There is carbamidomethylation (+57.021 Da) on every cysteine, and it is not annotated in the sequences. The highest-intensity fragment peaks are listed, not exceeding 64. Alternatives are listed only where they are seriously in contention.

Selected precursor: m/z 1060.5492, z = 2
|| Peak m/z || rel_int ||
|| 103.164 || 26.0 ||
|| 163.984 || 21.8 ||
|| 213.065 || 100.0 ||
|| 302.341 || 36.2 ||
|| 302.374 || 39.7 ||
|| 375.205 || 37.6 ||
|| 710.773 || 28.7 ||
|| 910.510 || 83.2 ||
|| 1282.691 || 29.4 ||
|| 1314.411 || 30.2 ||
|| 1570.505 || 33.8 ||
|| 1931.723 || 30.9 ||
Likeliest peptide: LFNASFSALCVPLAYFTAK
Confidence in the match: low
Next best: -
Precursor neutral mass: 2119.084 Da
Fragment ions:
910.510	y(8)
1282.691	y(11)
375.205	b(3)

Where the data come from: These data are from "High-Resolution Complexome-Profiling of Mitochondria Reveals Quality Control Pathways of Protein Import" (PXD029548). This sample is of Saccharomyces cerevisiae origin. Experimental condition: material: isolated mitochondria; extract: digitonin-solubilised protein complexes, blue native gel slice; fraction: gel slice 113. The protease here was trypsin. Instrument = Orbitrap Exploris 480.